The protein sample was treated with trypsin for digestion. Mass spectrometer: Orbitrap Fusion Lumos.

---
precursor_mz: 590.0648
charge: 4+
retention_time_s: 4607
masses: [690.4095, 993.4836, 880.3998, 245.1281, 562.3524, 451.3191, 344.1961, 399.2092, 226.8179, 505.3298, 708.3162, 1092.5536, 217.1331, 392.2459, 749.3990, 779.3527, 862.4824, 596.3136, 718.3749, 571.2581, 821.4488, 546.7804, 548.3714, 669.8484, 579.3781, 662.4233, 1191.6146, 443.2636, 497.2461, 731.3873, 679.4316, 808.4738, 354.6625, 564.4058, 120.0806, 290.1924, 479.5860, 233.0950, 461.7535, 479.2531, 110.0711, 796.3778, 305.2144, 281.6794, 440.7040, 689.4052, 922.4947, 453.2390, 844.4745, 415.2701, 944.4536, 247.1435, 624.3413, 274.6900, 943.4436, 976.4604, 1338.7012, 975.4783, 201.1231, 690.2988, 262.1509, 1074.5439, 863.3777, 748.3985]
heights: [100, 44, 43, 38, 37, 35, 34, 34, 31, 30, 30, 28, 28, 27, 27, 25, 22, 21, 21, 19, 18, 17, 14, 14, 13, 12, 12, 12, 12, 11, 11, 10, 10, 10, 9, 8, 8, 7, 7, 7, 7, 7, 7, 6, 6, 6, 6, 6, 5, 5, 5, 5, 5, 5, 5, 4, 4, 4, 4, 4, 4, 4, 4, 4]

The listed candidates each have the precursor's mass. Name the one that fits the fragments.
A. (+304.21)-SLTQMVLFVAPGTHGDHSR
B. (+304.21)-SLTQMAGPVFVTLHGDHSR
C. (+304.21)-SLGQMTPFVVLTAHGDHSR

Chosen: C ((+304.21)-SLGQMTPFVVLTAHGDHSR).

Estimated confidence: 99%
Marked peaks:
y2 262.15
y3 399.21
y5 571.26
y6 708.32
y6++ 354.66
y7 779.35
y8 880.40
y8++ 440.70
y9 993.48
y9++ 497.25
y10 1092.55
y10++ 546.78
y11 1191.61
y11++ 596.31
y12 1338.70
y12++ 669.85
y13++ 718.37
y13+++ 479.25
b1 392.25
b2 505.33
b3 562.35
b4 690.41
b5 821.45
b6 922.49
y6-H2O 690.30
y8-NH3 863.38
y9-H2O 975.48
y9-NH3 976.46
y10-H2O 1074.54
PF-CO internal 217.13
MT internal 233.10
PF internal 245.13
FV internal 247.14
PFV internal 344.20
PFVV internal 443.26
immonium H 110.07
immonium F 120.08
whole tag 305.21
y13+++ 13C 479.59